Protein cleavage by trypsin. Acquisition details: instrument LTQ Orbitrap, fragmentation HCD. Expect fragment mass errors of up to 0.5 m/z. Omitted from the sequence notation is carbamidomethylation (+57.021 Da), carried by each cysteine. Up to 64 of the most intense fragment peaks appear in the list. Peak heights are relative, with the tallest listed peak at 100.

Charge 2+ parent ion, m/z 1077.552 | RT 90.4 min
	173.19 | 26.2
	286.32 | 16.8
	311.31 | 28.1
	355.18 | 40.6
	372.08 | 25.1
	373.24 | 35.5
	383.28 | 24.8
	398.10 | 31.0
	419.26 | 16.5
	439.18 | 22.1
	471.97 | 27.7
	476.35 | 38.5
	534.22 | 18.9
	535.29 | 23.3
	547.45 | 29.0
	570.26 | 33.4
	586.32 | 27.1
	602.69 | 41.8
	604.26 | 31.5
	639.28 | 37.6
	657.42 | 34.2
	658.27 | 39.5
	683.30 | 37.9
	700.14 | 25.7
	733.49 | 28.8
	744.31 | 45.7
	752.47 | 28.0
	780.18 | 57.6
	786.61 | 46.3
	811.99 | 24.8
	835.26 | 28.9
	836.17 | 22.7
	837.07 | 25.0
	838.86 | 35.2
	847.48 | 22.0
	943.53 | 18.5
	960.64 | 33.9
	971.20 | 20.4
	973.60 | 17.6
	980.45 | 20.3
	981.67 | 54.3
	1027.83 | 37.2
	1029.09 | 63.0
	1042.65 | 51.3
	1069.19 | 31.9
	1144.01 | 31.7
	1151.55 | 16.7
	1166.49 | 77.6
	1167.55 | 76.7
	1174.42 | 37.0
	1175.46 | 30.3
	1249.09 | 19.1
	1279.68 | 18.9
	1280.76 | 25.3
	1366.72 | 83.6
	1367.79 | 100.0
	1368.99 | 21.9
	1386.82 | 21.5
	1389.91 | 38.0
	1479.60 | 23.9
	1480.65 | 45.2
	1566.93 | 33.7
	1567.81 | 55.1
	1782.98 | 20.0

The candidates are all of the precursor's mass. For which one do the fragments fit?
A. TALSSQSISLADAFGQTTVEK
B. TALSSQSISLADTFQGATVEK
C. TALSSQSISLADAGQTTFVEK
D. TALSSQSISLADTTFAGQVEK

B
Series b and y, matched ions: 12 for A, 14 for B, 11 for C and 11 for D.

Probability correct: 99%
What each peak is: 476.35 = y4, 547.45 = y5, 604.26 = y6, 980.45 = y9, 1166.49 = y11, 1279.68 = y12, 1366.72 = y13, 1566.93 = y15, 173.19 = b2, 286.32 = b3, 373.24 = b4, 586.32 = y6-H2O, 355.18 = b4-H2O, 570.26 = b6-H2O, 657.42 = b7-H2O, 658.27 = b7-NH3, 847.48 = a9